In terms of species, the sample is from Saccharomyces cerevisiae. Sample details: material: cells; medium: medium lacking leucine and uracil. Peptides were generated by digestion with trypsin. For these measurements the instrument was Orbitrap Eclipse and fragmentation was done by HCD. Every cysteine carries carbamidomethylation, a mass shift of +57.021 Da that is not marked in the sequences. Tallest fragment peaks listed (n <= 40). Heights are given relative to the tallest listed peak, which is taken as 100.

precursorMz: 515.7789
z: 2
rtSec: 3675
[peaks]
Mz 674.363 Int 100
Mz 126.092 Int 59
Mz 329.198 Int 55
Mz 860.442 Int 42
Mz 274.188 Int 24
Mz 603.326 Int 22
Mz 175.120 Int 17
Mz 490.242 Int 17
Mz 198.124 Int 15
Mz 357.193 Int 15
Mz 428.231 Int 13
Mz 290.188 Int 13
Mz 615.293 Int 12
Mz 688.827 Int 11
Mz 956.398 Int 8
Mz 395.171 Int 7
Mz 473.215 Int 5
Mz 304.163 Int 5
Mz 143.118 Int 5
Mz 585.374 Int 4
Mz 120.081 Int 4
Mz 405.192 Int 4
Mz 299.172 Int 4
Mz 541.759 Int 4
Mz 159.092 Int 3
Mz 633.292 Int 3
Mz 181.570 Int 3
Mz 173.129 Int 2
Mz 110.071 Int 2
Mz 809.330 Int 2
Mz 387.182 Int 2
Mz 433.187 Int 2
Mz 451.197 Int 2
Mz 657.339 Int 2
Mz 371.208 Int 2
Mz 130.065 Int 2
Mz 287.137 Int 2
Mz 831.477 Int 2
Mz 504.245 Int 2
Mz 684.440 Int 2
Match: K(ac)WALWER, 99%
Mods: acetylation on K1; Chemical formula: C50H71N13O11; Calculated monoisotopic mass: 1029.5396 Da; Precursor mass error: +3.5 ppm; Bond coverage: 6 of 6; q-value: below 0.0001; Protein: Elongator complex protein 2 (ELP2, P42935); Location: 629-635; Order not shown by the fragments: none
Annotated peaks:
126.092 → K(ac)-NH3 immonium
143.118 → a1
159.092 → W immonium
175.120 → y1
287.137 → y2-NH3
304.163 → y2
329.198 → a2
357.193 → b2
371.208 → internal WAL
428.231 → b3
473.215 → y3-NH3
490.242 → y3
603.326 → y4
657.339 → y5-NH3
674.363 → y5
860.442 → y6